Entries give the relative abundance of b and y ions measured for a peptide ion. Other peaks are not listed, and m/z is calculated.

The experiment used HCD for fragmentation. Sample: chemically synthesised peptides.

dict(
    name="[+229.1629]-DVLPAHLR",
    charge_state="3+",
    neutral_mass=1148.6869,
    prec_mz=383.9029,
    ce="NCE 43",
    peak_list={175.119: (22, "y1"), 213.135: (6, "y3^2"), 248.653: (1, "y4^2"), 288.203: (10, "y2"), 297.180: (1, "y5^2"), 345.197: (100, "b1"), 425.262: (9, "y3"), 444.266: (36, "b2"), 496.299: (10, "y4"), 557.350: (8, "b3"), 593.352: (7, "y5")}
)

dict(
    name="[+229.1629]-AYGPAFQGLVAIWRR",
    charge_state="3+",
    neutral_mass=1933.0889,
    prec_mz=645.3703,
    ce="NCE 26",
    peak_list={175.119: (100, "y1"), 301.207: (40, "b1"), 315.695: (4, "y4^2"), 331.220: (7, "y2"), 351.214: (14, "y5^2"), 400.748: (12, "y6^2"), 457.290: (4, "y7^2"), 464.271: (14, "b2"), 485.801: (8, "y8^2"), 517.299: (15, "y3"), 521.292: (25, "b3"), 549.830: (6, "y9^2"), 618.345: (11, "b4"), 623.364: (4, "y10^2"), 630.383: (14, "y4"), 689.382: (59, "b5"), 701.421: (17, "y5"), 707.409: (8, "y12^2"), 735.920: (11, "y13^2"), 800.489: (5, "y6"), 817.452: (19, "y14^2"), 836.450: (14, "b6"), 880.496: (35, "b14^2"), 964.509: (4, "b7"), 1021.530: (15, "b8"), 1134.615: (5, "b9")}
)

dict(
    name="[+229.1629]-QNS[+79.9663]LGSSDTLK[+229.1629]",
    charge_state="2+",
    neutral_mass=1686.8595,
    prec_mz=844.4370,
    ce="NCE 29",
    peak_list={358.229: (57, "b1"), 376.276: (78, "y1"), 472.272: (42, "b2"), 489.360: (19, "y2"), 590.407: (100, "y3"), 705.434: (13, "y4"), 792.466: (21, "y5"), 809.376: (7, "b5"), 879.498: (16, "y6"), 936.520: (41, "y7"), 1049.604: (38, "y8"), 1098.467: (13, "b8")}
)

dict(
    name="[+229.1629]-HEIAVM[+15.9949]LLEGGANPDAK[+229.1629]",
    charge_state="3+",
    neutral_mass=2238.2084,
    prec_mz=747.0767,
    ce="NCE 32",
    peak_list={305.182: (2, "b3^2"), 330.200: (15, "y4^2"), 340.700: (11, "b4^2"), 367.229: (6, "b1"), 376.276: (21, "y1"), 387.221: (2, "y5^2"), 390.234: (21, "b5^2"), 447.313: (34, "y2"), 463.752: (100, "b6^2"), 496.272: (6, "b2"), 520.294: (36, "b7^2"), 562.340: (11, "y3"), 576.836: (6, "b8^2"), 609.356: (11, "b3"), 641.357: (6, "b9^2"), 659.393: (62, "y4"), 669.868: (6, "b10^2"), 680.393: (17, "b4"), 773.435: (17, "y5"), 779.461: (19, "b5"), 844.473: (6, "y6"), 901.494: (6, "y7"), 926.497: (15, "b6"), 958.516: (15, "y8"), 1039.581: (11, "b7"), 1087.558: (11, "y9"), 1152.665: (4, "b8"), 1200.642: (2, "y10")}
)